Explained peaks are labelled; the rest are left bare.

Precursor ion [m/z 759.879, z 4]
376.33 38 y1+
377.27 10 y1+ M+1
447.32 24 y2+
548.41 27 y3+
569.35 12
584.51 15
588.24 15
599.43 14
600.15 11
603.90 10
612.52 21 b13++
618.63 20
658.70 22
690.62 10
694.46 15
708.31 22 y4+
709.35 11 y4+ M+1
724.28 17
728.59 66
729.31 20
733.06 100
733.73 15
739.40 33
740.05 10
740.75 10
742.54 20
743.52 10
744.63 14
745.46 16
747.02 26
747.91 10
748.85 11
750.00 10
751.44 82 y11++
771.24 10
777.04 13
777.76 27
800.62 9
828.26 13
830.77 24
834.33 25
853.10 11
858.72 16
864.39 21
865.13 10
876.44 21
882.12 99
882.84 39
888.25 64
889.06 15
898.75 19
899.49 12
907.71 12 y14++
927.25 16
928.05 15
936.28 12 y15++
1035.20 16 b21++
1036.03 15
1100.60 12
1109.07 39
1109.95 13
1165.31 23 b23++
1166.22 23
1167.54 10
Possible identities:
1. HTGPGILSM[Oxidation]ANAGPNTNGSQFFIC[Carbamidomethyl]TAK[TMT6plex] (fairly confident, 85%)
2. something else (doubtful, 15%)
Formula: C128[13C]4H207N36[15N]O41S2
Calculated mass: 3035.4796 Da
Explained intensity: 21%
Backbone bonds with an ion: 8 of 26
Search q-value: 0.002
Observed mass: 3035.487 Da
Order not fixed by the main ion series: H1-A12, P14-T16, N17-F21, F22-I23

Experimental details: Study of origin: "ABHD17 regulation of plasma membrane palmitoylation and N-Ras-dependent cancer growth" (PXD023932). Sampled organism(s): Homo sapiens. Protein digestion was performed with trypsin. Tandem mass spectra were obtained by CID. Fragment m/z values are accurate only to about 0.5.